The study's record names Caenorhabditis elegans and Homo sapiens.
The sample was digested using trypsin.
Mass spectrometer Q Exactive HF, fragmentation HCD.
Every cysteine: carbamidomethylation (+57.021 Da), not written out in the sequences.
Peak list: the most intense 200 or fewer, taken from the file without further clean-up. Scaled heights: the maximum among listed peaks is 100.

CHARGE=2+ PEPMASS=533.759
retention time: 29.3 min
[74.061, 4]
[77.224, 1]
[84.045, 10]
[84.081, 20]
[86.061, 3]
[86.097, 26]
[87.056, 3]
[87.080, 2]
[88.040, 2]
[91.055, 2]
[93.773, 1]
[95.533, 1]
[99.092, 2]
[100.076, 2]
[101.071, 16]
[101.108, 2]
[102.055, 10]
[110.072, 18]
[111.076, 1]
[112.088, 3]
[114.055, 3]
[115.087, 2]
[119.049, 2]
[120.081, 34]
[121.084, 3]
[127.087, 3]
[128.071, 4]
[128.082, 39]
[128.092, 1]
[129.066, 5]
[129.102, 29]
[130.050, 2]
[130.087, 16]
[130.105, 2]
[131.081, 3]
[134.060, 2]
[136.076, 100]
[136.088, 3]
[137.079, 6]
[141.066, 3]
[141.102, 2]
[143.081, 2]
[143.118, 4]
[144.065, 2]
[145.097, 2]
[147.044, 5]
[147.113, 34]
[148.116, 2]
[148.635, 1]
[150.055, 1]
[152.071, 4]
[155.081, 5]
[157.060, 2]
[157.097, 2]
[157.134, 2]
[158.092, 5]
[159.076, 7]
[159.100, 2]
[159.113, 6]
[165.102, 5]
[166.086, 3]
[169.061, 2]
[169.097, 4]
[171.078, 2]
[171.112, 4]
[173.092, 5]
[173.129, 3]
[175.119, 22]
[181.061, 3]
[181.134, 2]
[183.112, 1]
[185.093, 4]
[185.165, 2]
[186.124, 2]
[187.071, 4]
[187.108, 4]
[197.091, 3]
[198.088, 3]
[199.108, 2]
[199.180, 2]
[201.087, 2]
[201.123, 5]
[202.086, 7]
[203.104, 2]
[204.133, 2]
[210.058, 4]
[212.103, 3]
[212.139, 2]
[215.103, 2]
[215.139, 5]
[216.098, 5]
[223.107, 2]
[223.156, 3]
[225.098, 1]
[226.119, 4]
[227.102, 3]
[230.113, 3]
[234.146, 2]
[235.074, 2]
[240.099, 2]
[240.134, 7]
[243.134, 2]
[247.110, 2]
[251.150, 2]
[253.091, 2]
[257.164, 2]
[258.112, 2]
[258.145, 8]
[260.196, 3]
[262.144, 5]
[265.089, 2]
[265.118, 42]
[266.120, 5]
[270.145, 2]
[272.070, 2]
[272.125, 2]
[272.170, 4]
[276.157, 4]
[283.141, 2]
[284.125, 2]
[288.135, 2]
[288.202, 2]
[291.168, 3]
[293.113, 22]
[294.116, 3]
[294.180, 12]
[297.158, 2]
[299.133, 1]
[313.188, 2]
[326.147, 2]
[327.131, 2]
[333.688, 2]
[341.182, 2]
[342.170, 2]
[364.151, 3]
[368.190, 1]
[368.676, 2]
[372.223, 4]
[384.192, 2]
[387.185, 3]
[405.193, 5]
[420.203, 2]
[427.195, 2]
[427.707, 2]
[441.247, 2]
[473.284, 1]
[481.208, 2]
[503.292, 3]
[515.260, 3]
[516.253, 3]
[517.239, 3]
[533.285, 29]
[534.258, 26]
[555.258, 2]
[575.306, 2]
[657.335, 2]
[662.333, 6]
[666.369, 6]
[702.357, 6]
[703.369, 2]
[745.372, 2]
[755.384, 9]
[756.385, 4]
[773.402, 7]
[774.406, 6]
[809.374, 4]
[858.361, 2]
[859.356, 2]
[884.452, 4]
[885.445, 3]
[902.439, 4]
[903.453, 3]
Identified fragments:
| m/z | ion |
|---|---|
| 84.05 | E-H2O immonium |
| 84.08 | K-NH3 immonium |
| 101.11 | K immonium |
| 102.06 | E immonium |
| 129.10 | y1-H2O |
| 130.09 | y1-NH3 |
| 130.11 | y1-H2O 13C |
| 131.08 | a2 |
| 141.07 | b2-H2O |
| 147.11 | y1 |
| 148.12 | y1 13C |
| 159.08 | b2 |
| 240.13 | b3-H2O |
| 258.15 | b3 |
| 276.16 | y2 |
| 341.18 | b4-CH4SO |
| 387.19 | y3-H2O |
| 405.19 | y3 |
| 575.31 | y5 |
| 662.33 | y6 |
| 745.37 | y7-CH4SO |
| 809.37 | y7 |
Top candidate: ASVM[+15.9949]SAVEEK
Reliability: probable
Alternative assignments: nothing close
Formula: C43H75N11O18S
Calculated mass: 1065.5012 Da
Matched intensity: 19%
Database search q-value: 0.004
Protein match: Tumor susceptibility gene 101 protein (tsg-101, O76258)
Location: 266-275
Species: Caenorhabditis elegans